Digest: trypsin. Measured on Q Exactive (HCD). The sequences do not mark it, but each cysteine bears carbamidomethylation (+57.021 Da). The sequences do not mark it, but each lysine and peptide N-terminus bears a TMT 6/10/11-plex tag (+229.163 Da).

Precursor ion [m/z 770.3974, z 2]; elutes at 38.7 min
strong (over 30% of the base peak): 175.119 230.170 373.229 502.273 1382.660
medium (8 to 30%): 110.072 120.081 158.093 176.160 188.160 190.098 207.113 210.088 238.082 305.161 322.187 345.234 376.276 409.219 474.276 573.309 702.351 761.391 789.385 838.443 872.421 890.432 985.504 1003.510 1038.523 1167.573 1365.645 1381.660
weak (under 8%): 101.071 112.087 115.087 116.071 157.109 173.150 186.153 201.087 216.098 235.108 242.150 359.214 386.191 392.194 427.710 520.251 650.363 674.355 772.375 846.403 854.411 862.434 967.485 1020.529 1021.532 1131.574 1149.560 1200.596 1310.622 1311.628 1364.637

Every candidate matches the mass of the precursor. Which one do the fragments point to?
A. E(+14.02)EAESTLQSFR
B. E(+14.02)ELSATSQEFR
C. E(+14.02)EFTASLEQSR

A
The b and y ion matches total 16 for A, 6 for B and 6 for C.

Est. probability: 0.90
Identified fragments:
* 230.170 = cleaved tag
* 502.273 = b2
* 175.119 = y1
* 373.229 = b1
* 702.351 = b4
* 120.081 = immonium F
* 573.309 = b3
* 890.432 = b6
* 872.421 = b6-H2O
* 207.113 = internal SF-CO
* 345.234 = a1
* 838.443 = y7
* 1038.523 = y9
* 158.093 = y1-NH3
* 789.385 = b5
* 474.276 = a2
* 1167.573 = y10
* 305.161 = y2-NH3
* 409.219 = y3
* 1003.510 = b7
* 322.187 = y2
* 761.391 = parent-H2O++
* 985.504 = b7-H2O
* 674.355 = a4
* 112.087 = immonium R-NH3
* 101.071 = immonium Q
* 650.363 = y5
* 967.485 = y8
* 862.434 = a6
* 392.194 = y3-NH3
* 1131.574 = b8
* 242.150 = internal LQ
* 235.108 = internal SF
* 201.087 = internal EA
* 216.098 = internal QS
* 1149.560 = y10-H2O
* 520.251 = y4-NH3
* 157.109 = y1-H2O
* 1200.596 = b9-H2O